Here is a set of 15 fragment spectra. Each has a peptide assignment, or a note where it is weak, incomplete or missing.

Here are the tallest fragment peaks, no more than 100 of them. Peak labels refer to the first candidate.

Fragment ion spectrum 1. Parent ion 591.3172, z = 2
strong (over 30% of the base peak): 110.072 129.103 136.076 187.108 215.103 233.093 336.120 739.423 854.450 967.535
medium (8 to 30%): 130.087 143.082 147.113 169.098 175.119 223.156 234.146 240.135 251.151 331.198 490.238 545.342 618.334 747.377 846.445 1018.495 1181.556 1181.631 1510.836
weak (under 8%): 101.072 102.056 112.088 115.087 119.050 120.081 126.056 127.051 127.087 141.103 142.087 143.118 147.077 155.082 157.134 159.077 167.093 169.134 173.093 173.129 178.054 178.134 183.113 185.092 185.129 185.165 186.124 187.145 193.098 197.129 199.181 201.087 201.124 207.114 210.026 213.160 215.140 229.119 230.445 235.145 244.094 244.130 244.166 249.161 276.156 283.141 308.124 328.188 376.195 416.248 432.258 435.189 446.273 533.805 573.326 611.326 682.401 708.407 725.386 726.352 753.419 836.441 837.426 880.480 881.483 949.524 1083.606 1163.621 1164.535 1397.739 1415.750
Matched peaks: 147.113: y1 | 276.156: y2 | 446.273: y3 | 545.342: y4 | 682.401: y5 | 739.423: y6 | 854.450: y7 | 967.535: y8 | 533.805: y9++ | 215.103: b2 | 328.188: b3 | 129.103: y1-H2O | 130.087: y1-NH3 | 836.441: y7-H2O | 837.426: y7-NH3 | 949.524: y8-H2O | 1018.495: b9-NH3 | 187.108: a2 | 1181.631: precursor | 102.056: E immonium | 110.072: H immonium
Best hit: DVLDGHVR(me)EK - 85%
Intensity explained: 48%; Neutral mass: 1180.620 Da

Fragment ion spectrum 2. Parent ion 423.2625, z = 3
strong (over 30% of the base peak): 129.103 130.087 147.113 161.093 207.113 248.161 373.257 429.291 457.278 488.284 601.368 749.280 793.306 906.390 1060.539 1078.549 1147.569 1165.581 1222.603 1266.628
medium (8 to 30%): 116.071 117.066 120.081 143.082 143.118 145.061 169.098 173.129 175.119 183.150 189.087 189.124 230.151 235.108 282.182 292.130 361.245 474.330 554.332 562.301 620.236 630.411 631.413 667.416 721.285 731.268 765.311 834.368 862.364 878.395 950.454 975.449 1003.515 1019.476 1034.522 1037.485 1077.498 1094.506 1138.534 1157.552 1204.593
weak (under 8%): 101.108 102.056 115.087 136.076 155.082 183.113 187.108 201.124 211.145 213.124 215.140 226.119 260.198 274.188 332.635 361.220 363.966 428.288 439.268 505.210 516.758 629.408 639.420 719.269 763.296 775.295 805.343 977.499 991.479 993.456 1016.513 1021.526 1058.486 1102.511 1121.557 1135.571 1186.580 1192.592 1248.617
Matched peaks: 175.119: y1 | 274.188: y2 | 373.257: y3 | 488.284: y4 | 601.368: y5 | 230.151: b2 | 457.278: b5 | 554.332: b6 | 667.416: b7 | 213.124: b2-NH3 | 439.268: b5-H2O | 101.108: a1 | 639.420: a7
Best hit: KTGVAPIIDVVR - 99%
Intensity explained: 16%; Neutral mass: 1266.766 Da

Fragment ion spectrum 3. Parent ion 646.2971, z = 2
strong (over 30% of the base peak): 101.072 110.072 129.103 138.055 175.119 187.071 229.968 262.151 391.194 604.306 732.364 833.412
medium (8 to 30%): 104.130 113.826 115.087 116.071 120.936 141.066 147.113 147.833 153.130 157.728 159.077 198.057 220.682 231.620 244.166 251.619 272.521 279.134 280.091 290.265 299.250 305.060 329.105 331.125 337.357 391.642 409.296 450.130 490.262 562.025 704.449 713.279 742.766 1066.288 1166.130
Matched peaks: 175.119: y1 | 262.151: y2 | 391.194: y3 | 490.262: y4 | 604.306: y5 | 732.364: y6 | 833.412: y7 | 187.071: b2 | 331.125: b4 | 159.077: a2 | 101.072: Q immonium
Best hit: ADGSQTQNVESR - 99%
Intensity explained: 41%; Neutral mass: 1290.580 Da

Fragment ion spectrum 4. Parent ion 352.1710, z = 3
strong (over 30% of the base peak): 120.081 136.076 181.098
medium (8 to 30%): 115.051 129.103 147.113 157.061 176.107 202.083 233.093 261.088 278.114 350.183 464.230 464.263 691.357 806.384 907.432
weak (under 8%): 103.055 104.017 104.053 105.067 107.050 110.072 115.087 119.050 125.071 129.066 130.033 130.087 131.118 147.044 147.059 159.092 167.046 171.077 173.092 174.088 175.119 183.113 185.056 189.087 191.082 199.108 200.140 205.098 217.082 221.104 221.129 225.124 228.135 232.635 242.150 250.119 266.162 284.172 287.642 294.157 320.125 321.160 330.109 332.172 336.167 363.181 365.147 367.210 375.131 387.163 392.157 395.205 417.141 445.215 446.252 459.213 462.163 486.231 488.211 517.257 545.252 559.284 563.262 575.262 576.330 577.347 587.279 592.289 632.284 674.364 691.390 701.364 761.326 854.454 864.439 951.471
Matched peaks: 147.113: y1 | 321.160: y2 | 576.330: y4 | 691.357: y5 | 806.384: y6 | 907.432: y7 | 129.103: y1-H2O | 130.087: y1-NH3 | 445.215: y7-H2O++ | 221.129: a2 | 387.163: int(DDR) | 486.231: int(DDRV) | 488.211: int(TDDR) | 545.252: int(DRVC(pam)) | 120.081: F immonium
Best hit: FTDDRVC(pam)K - 75%
Neutral mass: 1053.491 Da

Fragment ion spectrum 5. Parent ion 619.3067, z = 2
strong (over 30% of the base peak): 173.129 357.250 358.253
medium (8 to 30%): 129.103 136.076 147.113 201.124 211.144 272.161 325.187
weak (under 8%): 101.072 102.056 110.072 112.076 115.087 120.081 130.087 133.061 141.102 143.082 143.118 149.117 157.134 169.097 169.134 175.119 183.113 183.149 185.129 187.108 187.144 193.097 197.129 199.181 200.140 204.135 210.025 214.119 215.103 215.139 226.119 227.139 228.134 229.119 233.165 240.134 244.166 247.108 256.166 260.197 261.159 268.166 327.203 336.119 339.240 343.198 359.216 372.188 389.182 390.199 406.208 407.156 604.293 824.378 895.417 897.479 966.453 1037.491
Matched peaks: 133.061: y1 | 261.159: y2 | 390.199: y3 | 604.293: y5 | 824.378: y7 | 895.417: y8 | 966.453: y9 | 1037.491: y10 | 201.124: b2 | 272.161: b3 | 343.198: b4 | 372.188: y3-H2O | 183.113: b2-H2O | 325.187: b4-H2O | 173.129: a2 | 244.166: a3 | 214.119: int(AAA) | 256.166: int(LAA) | 327.203: int(LAAA) | 336.119: int(GYD) | 407.156: int(AGYD) | 102.056: E immonium | 136.076: Y immonium
Best hit: SLAAAGYDVEKN - 99%
Intensity explained: 29%; Neutral mass: 1236.599 Da

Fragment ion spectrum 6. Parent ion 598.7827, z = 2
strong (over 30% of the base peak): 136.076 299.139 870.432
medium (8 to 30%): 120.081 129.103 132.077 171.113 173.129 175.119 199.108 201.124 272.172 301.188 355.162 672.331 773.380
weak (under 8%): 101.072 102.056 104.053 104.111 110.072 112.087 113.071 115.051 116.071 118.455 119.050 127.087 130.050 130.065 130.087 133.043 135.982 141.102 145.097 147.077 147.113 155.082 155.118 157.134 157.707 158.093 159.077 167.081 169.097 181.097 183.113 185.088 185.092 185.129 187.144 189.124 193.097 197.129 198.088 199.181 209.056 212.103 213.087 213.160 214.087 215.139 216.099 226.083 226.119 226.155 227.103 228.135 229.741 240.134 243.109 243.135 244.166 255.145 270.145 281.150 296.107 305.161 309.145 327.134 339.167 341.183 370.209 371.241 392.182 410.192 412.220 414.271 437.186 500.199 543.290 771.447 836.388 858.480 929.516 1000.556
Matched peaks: 175.119: y1 | 272.172: y2 | 371.241: y3 | 543.290: y4 | 672.331: y5 | 773.380: y6 | 870.432: y7 | 327.134: b2 | 158.093: y1-NH3 | 255.145: y2-NH3 | 299.139: a2 | 171.113: int(PT-CO) | 181.097: int(PT-H2O) | 197.129: int(VP) | 199.108: int(PT) | 500.199: int(PTED(cam)) | 102.056: E immonium | 112.087: R-NH3 immonium | 136.076: Y immonium
Best hit: YYPTED(cam)VPR - 75%
Neutral mass: 1195.551 Da

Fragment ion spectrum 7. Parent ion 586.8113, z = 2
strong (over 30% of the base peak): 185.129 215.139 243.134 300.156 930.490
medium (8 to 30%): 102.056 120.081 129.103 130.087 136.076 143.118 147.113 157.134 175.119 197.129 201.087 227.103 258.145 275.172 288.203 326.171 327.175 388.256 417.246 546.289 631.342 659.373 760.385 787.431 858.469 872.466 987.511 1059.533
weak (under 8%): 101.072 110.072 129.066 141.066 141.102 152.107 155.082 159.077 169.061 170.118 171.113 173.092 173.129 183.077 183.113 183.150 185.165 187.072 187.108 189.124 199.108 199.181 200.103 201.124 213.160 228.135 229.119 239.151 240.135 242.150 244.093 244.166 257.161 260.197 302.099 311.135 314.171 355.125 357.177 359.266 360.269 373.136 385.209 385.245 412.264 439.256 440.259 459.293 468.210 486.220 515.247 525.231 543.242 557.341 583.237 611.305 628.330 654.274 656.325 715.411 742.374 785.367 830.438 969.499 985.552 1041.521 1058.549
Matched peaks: 147.113: y1 | 275.172: y2 | 388.256: y3 | 459.293: y4 | 631.342: y5 | 760.385: y6 | 930.490: y8 | 1059.533: y9 | 243.134: b2 | 300.156: b3 | 785.367: b7 | 129.103: y1-H2O | 130.087: y1-NH3 | 257.161: y2-H2O | 258.145: y2-NH3 | 742.374: y6-H2O | 1041.521: y9-H2O | 215.139: a2 | 143.118: int(GL-CO) | 157.134: int(AL-CO) | 159.077: int(EG-CO) | 169.061: int(EG-H2O) | 171.113: int(GL) | 185.129: int(AL) | 187.072: int(EG) | 242.150: int(LQ) | 244.093: int(D(cam)A) | 302.099: int(ED(cam)) | 355.125: int(ED(cam)A-H2O) | 357.177: int(D(cam)AL) | 373.136: int(ED(cam)A) | 486.220: int(LED(cam)A) | 101.072: Q immonium | 102.056: E immonium
Best hit: LEGLED(cam)ALQK - 75%
Neutral mass: 1171.608 Da

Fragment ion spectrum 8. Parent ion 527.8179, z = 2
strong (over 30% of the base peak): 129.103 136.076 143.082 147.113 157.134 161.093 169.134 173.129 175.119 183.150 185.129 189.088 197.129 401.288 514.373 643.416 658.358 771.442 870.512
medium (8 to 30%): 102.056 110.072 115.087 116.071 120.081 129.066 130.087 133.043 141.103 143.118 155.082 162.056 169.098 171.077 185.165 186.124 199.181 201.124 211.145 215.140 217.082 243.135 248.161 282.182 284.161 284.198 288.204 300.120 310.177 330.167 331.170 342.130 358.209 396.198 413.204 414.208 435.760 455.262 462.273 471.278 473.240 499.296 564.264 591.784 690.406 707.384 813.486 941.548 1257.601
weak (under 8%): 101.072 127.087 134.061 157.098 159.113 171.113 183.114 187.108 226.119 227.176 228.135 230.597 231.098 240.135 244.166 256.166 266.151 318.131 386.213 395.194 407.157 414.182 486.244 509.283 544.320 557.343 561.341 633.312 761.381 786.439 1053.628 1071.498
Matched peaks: 147.113: y1 | 310.177: y2 | 473.240: y3 | 658.358: y4 | 771.442: y5 | 870.512: y6 | 435.760: y6++ | 941.548: y7 | 471.278: y7++ | 185.129: b2 | 284.198: b3 | 129.103: y1-H2O | 130.087: y1-NH3 | 157.134: a2 | 462.273: int(LK(cam)Y) | 561.341: int(VLK(cam)Y) | 136.076: Y immonium
Best hit: LAVLK(cam)YYK - 90%
Intensity explained: 32%; Neutral mass: 1053.621 Da

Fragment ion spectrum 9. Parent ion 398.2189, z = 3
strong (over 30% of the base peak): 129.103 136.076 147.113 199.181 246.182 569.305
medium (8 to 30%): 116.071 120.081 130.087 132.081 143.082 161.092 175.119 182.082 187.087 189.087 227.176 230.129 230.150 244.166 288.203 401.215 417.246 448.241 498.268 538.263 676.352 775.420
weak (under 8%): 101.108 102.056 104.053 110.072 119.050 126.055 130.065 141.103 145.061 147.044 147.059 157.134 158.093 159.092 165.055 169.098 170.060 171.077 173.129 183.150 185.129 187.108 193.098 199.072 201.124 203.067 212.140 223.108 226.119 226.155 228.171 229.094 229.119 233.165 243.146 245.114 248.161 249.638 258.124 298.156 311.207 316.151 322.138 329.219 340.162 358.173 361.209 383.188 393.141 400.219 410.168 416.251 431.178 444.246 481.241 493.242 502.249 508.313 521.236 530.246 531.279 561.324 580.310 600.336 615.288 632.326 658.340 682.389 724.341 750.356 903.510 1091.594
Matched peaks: 147.113: y1 | 246.182: y2 | 361.209: y3 | 448.241: y4 | 561.324: y5 | 676.352: y6 | 775.420: y7 | 903.510: y8 | 1091.594: y10 | 189.087: b2 | 632.326: b6 | 129.103: y1-H2O | 130.087: y1-NH3 | 228.171: y2-H2O | 658.340: y6-H2O | 171.077: b2-H2O | 400.219: b4-H2O | 161.092: a2 | 311.207: int(TKV-H2O) | 316.151: int(DIS) | 329.219: int(TKV) | 416.251: int(STKV) | 431.178: int(DISD) | 444.246: int(TKVD) | 101.108: K immonium
Best hit: TSTKVDISDVK - 99%
Intensity explained: 36%; Neutral mass: 1191.635 Da

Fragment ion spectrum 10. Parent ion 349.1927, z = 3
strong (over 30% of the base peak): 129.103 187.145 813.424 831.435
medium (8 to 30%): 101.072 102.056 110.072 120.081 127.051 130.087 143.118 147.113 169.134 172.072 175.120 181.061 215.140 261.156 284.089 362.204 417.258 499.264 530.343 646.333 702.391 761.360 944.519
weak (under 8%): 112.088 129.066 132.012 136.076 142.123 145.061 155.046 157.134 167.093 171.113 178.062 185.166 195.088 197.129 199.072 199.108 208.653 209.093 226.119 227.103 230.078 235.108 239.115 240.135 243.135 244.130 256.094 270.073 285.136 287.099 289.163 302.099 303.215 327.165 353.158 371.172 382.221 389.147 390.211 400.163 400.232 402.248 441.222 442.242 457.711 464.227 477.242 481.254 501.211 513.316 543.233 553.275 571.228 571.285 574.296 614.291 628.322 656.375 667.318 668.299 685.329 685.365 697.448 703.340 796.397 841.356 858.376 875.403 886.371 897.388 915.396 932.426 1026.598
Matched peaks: 147.113: y1 | 261.156: y2 | 417.258: y3 | 530.343: y4 | 702.391: y5 | 831.435: y6 | 944.519: y7 | 215.140: b2 | 129.103: y1-H2O | 130.087: y1-NH3 | 244.130: y2-NH3 | 400.232: y3-NH3 | 513.316: y4-NH3 | 685.365: y5-NH3 | 813.424: y6-H2O | 197.129: b2-H2O | 187.145: a2 | 243.135: int(IE) | 284.089: int(ED(cam)-H2O) | 302.099: int(ED(cam)) | 442.242: int(D(cam)LR) | 571.285: int(ED(cam)LR) | 102.056: E immonium | 112.088: R-NH3 immonium
Best hit: TIED(cam)LRNK - 75%
Neutral mass: 1044.556 Da

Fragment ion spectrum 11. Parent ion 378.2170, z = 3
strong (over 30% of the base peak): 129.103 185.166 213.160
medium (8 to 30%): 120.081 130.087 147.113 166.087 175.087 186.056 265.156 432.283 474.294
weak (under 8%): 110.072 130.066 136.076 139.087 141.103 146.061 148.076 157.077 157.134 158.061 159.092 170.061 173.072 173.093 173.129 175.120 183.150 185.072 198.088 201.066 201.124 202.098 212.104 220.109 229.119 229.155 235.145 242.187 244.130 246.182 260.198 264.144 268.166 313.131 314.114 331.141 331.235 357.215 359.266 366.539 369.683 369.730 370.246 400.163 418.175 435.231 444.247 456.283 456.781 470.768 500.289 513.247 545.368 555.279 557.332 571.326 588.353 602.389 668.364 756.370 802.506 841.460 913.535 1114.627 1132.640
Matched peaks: 147.113: y1 | 246.182: y2 | 359.266: y3 | 474.294: y4 | 602.389: y5 | 802.506: y7 | 331.141: b2 | 418.175: b3 | 129.103: y1-H2O | 130.087: y1-NH3 | 229.155: y2-NH3 | 456.283: y4-H2O | 913.535: y8-NH3 | 456.781: y8-H2O++ | 313.131: b2-H2O | 314.114: b2-NH3 | 400.163: b3-H2O | 513.247: b4-H2O | 756.370: b6-H2O | 435.231: b7-H2O++ | 175.087: a1 | 1132.640: precursor | 357.215: int(LKD) | 444.247: int(SLKD) | 159.092: W immonium
Best hit: W(ox)QSLKDLVK - 75%
Neutral mass: 1131.629 Da

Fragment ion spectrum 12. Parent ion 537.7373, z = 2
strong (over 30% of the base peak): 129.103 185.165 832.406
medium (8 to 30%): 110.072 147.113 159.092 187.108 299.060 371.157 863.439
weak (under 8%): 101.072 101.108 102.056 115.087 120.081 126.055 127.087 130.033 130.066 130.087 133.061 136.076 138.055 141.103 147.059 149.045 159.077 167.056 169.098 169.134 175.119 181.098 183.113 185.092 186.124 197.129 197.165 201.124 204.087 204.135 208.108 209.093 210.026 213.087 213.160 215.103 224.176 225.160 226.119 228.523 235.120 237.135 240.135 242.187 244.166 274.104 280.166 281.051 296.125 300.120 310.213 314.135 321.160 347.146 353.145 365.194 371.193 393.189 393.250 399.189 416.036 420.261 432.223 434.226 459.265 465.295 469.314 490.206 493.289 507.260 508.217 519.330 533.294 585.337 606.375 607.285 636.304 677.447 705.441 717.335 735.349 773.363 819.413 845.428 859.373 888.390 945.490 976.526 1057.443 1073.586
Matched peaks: 147.113: y1 | 321.160: y2 | 507.260: y4 | 636.304: y5 | 773.363: y6 | 888.390: y7 | 129.103: y1-H2O | 130.087: y1-NH3 | 101.108: K immonium | 102.056: E immonium | 110.072: H immonium | 159.092: W immonium
Best hit: WDHESVC(pam)K - 40%
Neutral mass: 1073.460 Da

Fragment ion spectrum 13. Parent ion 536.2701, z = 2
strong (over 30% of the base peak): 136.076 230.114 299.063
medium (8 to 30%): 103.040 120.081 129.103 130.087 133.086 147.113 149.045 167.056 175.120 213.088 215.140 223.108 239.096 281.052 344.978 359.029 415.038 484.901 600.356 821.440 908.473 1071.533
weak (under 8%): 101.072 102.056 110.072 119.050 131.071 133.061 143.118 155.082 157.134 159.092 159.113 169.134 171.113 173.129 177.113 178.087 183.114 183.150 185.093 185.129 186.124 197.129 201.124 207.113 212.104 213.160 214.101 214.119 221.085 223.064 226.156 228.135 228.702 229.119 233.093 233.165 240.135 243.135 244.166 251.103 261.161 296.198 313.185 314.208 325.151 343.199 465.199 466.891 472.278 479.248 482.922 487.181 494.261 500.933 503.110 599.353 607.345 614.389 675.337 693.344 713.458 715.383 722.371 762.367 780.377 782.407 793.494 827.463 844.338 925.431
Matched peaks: 147.113: y1 | 494.261: y4 | 607.345: y5 | 722.371: y6 | 821.440: y7 | 908.473: y8 | 251.103: b2 | 465.199: b4 | 675.337: b6 | 925.431: b8 | 129.103: y1-H2O | 130.087: y1-NH3 | 233.093: b2-H2O | 223.108: a2 | 1071.533: precursor | 136.076: Y immonium
Best hit: YSVDIPLDK + a sodium ion in place of a proton (+21.982 Da) (site open) - 75%
Neutral mass: 1070.526 Da

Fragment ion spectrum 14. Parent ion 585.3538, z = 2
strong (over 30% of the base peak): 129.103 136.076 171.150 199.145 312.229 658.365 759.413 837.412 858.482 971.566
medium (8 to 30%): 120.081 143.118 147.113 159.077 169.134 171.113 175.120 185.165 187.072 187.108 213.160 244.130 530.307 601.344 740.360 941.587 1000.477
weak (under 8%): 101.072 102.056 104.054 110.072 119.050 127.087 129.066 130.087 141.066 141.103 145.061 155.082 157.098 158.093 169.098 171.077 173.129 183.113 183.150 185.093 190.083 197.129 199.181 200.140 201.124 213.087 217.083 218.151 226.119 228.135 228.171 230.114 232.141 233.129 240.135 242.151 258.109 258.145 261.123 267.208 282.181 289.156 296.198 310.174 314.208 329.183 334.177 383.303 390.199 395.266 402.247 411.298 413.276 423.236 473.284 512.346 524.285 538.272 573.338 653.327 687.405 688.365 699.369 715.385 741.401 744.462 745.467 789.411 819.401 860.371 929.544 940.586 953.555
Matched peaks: no assignments
Best hit: none found
Neutral mass: 1168.693 Da

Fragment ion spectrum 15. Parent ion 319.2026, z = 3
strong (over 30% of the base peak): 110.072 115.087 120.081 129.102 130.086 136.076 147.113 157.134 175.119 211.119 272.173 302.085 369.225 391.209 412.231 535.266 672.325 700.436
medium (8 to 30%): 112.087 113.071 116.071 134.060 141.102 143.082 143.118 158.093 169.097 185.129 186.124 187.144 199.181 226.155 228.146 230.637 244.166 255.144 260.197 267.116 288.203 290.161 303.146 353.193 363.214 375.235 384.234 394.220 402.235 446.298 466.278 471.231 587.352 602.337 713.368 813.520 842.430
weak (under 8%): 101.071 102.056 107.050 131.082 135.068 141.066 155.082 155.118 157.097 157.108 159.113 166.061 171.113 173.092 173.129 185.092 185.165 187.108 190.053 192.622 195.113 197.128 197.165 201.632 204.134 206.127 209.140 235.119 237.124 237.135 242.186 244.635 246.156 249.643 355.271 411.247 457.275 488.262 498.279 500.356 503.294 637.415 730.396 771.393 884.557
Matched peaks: 147.113: y1 | 244.166: y2 | 402.235: y4 | 587.352: y5 | 700.436: y6 | 813.520: y7 | 884.557: y8 | 143.082: b2 | 129.102: y1-H2O | 130.086: y1-NH3 | 226.155: y2-H2O | 157.097: y3-H2O++ | 115.087: a2
Best hit: AAILK(cam)ASPK - 90%
Intensity explained: 22%; Neutral mass: 954.586 Da

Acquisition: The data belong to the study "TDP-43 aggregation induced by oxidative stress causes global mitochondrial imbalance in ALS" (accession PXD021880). Sample: Mus musculus. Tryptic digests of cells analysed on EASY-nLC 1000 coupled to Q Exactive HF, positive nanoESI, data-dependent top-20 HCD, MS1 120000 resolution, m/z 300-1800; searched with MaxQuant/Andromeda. The digesting enzyme was trypsin. Which instrument? Q Exactive HF. These are deconvoluted peaks, so an ion of higher charge, the precursor included, can appear at its 1+ m/z.